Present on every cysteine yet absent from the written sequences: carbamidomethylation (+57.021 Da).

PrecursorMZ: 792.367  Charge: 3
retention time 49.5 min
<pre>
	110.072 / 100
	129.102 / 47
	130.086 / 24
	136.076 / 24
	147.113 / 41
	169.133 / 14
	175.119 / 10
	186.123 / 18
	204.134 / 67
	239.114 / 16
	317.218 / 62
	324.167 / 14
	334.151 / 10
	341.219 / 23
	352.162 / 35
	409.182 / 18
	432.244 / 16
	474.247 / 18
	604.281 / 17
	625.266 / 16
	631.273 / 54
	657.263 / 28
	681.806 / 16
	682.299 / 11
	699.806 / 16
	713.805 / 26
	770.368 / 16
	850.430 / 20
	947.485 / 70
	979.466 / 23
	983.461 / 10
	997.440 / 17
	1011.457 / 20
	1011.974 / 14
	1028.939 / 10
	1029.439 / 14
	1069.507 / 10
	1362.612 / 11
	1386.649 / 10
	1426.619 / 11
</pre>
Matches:
1) KAHNIEDDSRM[Oxidation]N[Deamidated]PEFADQIK (30%)
2) KAHN[Deamidated]IEDDSRM[Oxidation]NPEFADQIK (25%)
3) another sequence or form (45%)
Precursor neutral mass: 2374.079 Da
Explained peaks (first sequence): imm. H (110.072); y1-H2O (129.102); y1-NH3 (130.086); y1 (147.113); y8^2+ (474.247); y7 (850.430); y8 (947.485); y17-NH3^2+ (1011.457)

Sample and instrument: This one is from Homo sapiens. The protease used was trypsin. Mass spectrometer Q Exactive Plus, fragmentation HCD.